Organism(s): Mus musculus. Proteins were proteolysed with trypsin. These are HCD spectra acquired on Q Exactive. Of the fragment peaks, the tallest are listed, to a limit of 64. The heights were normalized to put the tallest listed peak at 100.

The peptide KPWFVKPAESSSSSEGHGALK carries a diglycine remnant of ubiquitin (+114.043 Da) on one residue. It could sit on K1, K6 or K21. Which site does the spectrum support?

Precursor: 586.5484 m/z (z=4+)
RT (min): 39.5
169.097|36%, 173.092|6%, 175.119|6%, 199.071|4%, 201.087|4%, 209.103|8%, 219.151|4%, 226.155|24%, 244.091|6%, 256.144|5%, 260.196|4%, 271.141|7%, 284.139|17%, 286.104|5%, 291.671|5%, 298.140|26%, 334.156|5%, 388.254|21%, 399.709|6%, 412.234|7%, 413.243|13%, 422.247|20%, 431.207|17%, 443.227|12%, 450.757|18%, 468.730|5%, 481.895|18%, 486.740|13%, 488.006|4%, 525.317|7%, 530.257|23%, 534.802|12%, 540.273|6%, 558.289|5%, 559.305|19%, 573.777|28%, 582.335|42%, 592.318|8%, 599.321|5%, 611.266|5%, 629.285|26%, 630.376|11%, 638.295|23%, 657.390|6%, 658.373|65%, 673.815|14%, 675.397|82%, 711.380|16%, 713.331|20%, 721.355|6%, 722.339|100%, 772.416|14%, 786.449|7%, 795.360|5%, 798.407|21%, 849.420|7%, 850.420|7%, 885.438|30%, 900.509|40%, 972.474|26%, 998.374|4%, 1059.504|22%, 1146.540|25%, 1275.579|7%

The modification is located at K6, i.e. KPWFVK[GG]PAESSSSSEGHGALK. On the basis of b2 at 226.155, b4 at 559.305 and b5 at 658.373, the site that fits is K6, not K1. When tested against y6 at 582.335, y15++ at 722.339 and b6 at 900.509, the placement at K6 holds and the placement at K21 does not.

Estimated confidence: 99%
Labelled peaks: 722.339 is y15++, 658.373 is b5, 582.335 is y6, 900.509 is b6, 169.097 is internal PA, 885.438 is y9, 573.777 is y12++, 972.474 is y10, 298.140 is internal PAE, 629.285 is y13-H2O++, 1146.540 is y12, 226.155 is b2, 638.295 is y13++, 530.257 is y11++, 1059.504 is y11, 798.407 is y8, 388.254 is y4, 713.331 is y15-H2O++, 559.305 is b4, 481.895 is y15+++, 450.757 is b6++, 284.139 is internal PW, 431.207 is internal PWF, 711.380 is y7, 673.815 is y14++, 772.416 is internal PWFVK[GG], 486.740 is y10++, 534.802 is b8++, 443.227 is y9++, 630.376 is a5, 525.317 is y5, 412.234 is b3, 1275.579 is y13, 721.355 is b12-NH3++, 399.709 is y8++, 173.092 is internal AE-CO, 334.156 is internal WF, 256.144 is internal PW-CO, 599.321 is b9++, 291.671 is y6++, 201.087 is internal AE, 260.196 is y2